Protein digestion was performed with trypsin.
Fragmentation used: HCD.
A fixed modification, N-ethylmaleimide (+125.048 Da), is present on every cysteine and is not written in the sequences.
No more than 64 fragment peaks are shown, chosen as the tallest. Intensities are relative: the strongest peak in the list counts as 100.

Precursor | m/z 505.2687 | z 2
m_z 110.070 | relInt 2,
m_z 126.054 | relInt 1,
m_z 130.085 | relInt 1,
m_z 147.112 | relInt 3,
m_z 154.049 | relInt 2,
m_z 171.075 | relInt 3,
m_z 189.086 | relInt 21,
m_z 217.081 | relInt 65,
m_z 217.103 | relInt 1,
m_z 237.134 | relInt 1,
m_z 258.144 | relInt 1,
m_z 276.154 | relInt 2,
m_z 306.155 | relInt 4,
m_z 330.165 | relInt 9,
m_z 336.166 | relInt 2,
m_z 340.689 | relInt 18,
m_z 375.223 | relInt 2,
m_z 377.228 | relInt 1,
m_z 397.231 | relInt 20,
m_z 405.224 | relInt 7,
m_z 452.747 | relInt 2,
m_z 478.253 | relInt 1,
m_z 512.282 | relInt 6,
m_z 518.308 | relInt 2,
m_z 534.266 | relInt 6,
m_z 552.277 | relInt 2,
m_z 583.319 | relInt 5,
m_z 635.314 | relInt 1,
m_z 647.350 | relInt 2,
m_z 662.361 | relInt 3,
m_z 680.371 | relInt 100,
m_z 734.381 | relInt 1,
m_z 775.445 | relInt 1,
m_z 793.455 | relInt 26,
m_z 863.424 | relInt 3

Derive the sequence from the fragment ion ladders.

The 2+ precursor ion, m/z 505.2687, has neutral mass 1008.523 Da.

Series: y; read from: C-terminus; start: water plus a proton (19.018):
y1 147.112: +128.094 = K
y2 276.154: +129.042 = E
y3 375.223: +99.069 = V
y4 512.282: +137.059 = H
y5 583.319: +71.037 = A
y6 680.371: +97.052 = P
y7 793.455: +113.084 = L/I
Step from the last y ion to MH+: 216.08 = a gap that may be D + T, or E + S (this step gives no order)

For the b series, read from the N-terminus and start from a proton (1.007):
b2 217.081: +216.074 = a gap that may be D + T, or E + S (this step gives no order)
b3 330.165: +113.084 = L/I
b? 635.314: +305.149 = a gap (residues unknown)
b? 734.381: +99.067 = V
b? 863.424: +129.043 = E
Gap between the last b ion and the whole peptide (MH+, less water): 128.10 = K

Together the steps give (216.074 Da)LPAHVEK, with each open stretch written as its mass. L is written for L/I.

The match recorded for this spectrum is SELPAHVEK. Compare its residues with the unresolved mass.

The gap of 216.074 is SE, calculated 216.075.
Calculated mass 1008.524 Da; observed 1008.523 Da.

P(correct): 99%
Labelled peaks:
- 680.371: y6
- 217.081: b2
- 793.455: y7
- 189.086: a2
- 397.231: y7^2
- 340.689: y6^2
- 330.165: b3
- 405.224: internal PAHV
- 534.266: internal PAHVE
- 512.282: y4
- 583.319: y5
- 306.155: internal PAH
- 662.361: y6-18
- 147.112: y1
- 863.424: b8
- 375.223: y3
- 452.747: y8-18^2
- 276.154: y2
- 110.070: imm(H)
- 775.445: y7-18
- 734.381: b7
- 130.085: y1-17
- 237.134: internal HV
- 635.314: b6
- 258.144: y2-18